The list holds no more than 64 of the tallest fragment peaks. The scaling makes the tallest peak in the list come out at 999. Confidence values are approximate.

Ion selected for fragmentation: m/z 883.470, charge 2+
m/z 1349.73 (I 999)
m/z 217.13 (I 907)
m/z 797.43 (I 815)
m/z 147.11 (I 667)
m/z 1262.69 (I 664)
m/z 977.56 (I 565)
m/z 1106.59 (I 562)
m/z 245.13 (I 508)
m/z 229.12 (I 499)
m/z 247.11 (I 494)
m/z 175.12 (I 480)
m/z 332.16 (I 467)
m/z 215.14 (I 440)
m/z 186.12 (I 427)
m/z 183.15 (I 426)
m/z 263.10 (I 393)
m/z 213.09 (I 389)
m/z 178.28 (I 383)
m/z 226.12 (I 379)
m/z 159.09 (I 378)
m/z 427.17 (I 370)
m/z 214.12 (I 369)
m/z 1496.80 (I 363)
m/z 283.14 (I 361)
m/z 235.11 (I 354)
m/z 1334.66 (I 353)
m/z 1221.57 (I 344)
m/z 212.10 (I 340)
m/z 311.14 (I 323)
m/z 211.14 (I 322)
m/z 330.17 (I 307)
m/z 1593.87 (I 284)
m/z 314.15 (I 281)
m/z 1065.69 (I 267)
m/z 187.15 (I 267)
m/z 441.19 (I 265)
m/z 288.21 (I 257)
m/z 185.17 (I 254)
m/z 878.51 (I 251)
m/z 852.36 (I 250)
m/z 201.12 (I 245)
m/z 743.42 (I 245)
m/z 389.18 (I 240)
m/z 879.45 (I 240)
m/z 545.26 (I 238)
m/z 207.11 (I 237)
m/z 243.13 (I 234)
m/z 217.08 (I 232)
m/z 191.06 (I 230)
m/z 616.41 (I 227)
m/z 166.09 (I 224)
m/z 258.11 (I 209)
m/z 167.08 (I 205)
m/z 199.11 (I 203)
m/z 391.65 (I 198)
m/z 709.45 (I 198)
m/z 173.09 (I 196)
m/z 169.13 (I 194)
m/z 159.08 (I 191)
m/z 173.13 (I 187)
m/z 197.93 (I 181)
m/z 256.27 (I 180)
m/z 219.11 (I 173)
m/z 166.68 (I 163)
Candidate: TAPFSGVEVFN[Deamidated]KDLLK
Assignment confidence: strong
Molecular formula: C82H128N18O25 | Monoisotopic mass: 1764.9298 Da | Explained intensity: 30% | Residues the ladder does not order: T1-A2, G6-V7, F10-N11, K12-L15
Annotation:
y1: 147.11
y5: 616.41
y7: 878.51
y8: 977.56
y9: 1106.59
y11: 1262.69
y12: 1349.73
y13: 1496.80
y14: 1593.87
y14++: 797.43
b2: 173.09
PFS-H2O internal: 314.15
PFS internal: 332.16
PFSG internal: 389.18

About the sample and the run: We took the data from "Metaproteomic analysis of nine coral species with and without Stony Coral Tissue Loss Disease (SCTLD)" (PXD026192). The sample: organism: Pseudodiploria clivosa; material: coral nubbin (tissue with skeleton). Proteins were subjected to digestion with trypsin. Measurements were performed with Orbitrap Fusion Lumos as the instrument.